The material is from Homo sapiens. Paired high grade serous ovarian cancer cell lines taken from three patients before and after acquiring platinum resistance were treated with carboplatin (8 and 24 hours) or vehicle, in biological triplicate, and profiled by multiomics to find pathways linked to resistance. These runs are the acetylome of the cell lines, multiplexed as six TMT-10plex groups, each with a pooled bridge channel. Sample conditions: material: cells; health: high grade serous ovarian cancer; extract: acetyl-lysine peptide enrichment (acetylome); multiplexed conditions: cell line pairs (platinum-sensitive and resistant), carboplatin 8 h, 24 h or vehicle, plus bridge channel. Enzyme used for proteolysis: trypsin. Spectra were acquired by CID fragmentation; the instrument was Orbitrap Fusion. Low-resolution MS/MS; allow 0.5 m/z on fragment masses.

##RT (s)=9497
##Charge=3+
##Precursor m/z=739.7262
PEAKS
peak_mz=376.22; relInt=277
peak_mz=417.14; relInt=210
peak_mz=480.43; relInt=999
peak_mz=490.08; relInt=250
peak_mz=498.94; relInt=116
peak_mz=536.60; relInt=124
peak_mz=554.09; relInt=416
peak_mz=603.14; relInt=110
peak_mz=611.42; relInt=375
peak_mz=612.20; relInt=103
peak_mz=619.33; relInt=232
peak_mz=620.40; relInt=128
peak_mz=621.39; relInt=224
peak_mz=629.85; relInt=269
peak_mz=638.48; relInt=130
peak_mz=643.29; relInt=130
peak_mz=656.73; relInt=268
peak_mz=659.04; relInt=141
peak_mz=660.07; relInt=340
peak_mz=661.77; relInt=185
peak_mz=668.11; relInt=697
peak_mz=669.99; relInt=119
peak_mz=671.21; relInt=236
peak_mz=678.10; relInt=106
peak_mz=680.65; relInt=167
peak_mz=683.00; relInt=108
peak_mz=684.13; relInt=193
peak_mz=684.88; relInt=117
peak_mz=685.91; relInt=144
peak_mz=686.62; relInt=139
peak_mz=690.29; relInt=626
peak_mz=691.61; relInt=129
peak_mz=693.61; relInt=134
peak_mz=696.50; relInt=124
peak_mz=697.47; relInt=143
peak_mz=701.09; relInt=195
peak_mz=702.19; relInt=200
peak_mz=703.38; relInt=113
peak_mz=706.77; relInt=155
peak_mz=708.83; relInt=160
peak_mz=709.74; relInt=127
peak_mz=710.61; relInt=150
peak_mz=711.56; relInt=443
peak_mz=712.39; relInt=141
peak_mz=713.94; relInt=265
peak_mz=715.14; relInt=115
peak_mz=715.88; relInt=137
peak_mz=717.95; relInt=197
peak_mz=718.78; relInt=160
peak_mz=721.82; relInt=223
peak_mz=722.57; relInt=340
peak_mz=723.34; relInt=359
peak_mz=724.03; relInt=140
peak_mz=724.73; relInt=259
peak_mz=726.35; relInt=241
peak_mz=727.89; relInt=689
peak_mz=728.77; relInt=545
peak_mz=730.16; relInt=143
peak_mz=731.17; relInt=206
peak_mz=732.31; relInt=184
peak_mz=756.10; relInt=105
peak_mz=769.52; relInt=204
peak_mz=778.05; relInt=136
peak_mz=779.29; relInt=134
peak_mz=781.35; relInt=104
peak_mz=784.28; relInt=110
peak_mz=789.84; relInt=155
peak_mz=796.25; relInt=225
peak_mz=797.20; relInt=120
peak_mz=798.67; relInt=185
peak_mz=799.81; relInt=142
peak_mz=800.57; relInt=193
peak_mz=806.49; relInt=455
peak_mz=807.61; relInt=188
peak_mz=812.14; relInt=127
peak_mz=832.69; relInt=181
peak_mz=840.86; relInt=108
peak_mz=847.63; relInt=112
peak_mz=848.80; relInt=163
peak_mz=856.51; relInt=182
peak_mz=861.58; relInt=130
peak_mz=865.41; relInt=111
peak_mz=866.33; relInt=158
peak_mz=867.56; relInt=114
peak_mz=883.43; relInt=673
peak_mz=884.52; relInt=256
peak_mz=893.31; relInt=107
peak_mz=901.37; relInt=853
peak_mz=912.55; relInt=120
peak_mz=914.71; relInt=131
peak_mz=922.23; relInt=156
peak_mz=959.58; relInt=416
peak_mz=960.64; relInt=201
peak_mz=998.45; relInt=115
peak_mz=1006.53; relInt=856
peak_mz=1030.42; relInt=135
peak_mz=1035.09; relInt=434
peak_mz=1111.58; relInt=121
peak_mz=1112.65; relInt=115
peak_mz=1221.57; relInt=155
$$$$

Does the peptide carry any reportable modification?
Yes. What should be reported: a TMT 6/10/11-plex tag on the N-terminus and acetylation on K6.

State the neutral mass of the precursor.
That works out to 2216.157 Da: (m/z − 1.00728) × 3.

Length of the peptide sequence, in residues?
Number of residues: 17.

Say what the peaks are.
{"y4": 417.14, "y5": 554.09, "y6": 668.11, "y7": 796.25, "y8": 883.43, "y9++": 498.94, "y11++": 629.85, "b3": 619.33, "b6": 959.58, "b6++": 480.43, "b8": 1221.57, "b8++": 611.42, "b10++": 711.56, "b13++": 901.37, "b15++": 1006.53, "b16+++": 690.29, "y7 isotope": 797.20, "y8 isotope": 884.52, "b6 isotope": 960.64}

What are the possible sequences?
[+229.1629]-FLEIGK[+42.0106]FDLSQNHPLGM 99%